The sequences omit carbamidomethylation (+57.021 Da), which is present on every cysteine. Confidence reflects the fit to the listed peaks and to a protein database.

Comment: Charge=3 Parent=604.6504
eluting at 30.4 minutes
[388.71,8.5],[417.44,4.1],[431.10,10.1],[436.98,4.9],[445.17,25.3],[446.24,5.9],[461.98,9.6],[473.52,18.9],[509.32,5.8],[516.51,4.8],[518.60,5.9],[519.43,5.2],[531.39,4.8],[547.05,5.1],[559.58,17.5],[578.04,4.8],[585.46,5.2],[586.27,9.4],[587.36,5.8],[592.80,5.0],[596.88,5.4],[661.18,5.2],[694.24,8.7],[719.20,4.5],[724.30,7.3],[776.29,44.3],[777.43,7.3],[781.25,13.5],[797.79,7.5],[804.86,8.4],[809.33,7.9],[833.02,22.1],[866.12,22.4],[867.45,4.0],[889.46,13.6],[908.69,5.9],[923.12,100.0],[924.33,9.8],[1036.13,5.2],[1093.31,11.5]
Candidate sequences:
  IHPGTNVGIGGDDTLFAK (99%)
Modified residues: none | Molecular formula: C80H126N22O26 | Share of listed intensity explained: 69% | Protein: Large ribosomal subunit protein bL27 (rpmA, A0A2T5IR69) | Residues: 53-70 | Observed mass: 1810.929 Da | Stretches of unproven order: I1-H2, P3-N6, D13-F16, A17-K18
Explained peaks: b8++ 388.71, b9++ 445.17, y9++ 461.98, b10++ 473.52, y10++ 518.60, b12++ 559.58, y12++ 596.88, y6 694.24, b7 719.20, b8 776.29, b8 isotope 777.43, y16++ 781.25, b16++ 797.79, y7 809.33, y8 866.12, b9 889.46, y9 923.12, y11 1093.31

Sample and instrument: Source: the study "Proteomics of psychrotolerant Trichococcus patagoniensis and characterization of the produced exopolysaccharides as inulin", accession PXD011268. The sample is from Trichococcus patagoniensis. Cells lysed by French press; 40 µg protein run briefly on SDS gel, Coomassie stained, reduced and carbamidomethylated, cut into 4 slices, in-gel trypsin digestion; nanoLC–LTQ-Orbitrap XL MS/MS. The protein sample was treated with trypsin for digestion. The data were collected using CID fragmentation. Fragments were measured at unit resolution, so match them within 0.5 m/z.